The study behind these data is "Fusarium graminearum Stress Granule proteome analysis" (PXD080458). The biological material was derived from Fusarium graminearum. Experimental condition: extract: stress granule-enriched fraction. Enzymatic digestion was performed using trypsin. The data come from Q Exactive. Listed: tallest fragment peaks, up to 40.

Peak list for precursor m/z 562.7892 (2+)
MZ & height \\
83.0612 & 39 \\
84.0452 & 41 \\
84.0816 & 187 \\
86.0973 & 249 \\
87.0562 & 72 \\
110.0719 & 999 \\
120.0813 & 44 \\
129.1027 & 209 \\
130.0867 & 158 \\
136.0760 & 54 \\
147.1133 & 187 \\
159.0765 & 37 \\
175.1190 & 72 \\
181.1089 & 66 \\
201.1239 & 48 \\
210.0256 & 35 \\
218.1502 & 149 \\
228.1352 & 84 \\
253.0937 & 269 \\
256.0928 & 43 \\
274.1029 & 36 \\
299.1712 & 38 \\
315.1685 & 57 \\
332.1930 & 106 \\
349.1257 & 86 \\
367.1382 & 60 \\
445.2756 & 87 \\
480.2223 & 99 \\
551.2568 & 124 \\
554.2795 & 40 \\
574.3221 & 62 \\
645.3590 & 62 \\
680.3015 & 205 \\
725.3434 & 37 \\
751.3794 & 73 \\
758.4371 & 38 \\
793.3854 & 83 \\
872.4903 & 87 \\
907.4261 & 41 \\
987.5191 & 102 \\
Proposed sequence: HDNLAELNAK
Match probability: 99%
PTMs: none
Elemental formula: C47H77N15O17
Calculated mass: 1123.5622 Da
Error: +1.5 ppm
Bonds covered: 9 of 9
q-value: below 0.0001
Organism: Gibberella zeae
Precursor neutral mass: 1123.564 Da
Annotation: E-H2O immonium = 84.0452, K-NH3 immonium = 84.0816, L/I immonium = 86.0973, N immonium = 87.0562, H immonium = 110.0719, y1-H2O+ = 129.1027, y1-NH3+ = 130.0867, y1+ = 147.1133, y2-NH3+ = 201.1239, y2+ = 218.1502, int. NL = 228.1352, b2+ = 253.0937, int. NLA = 299.1712, y3-NH3+ = 315.1685, y3+ = 332.1930, b3-H2O+ = 349.1257, b3+ = 367.1382, y4+ = 445.2756, b4+ = 480.2223, b5+ = 551.2568, p-NH3++ = 554.2795, y5+ = 574.3221, y6+ = 645.3590, b6+ = 680.3015, y7+ = 758.4371, b7+ = 793.3854, y8+ = 872.4903, b8+ = 907.4261, y9+ = 987.5191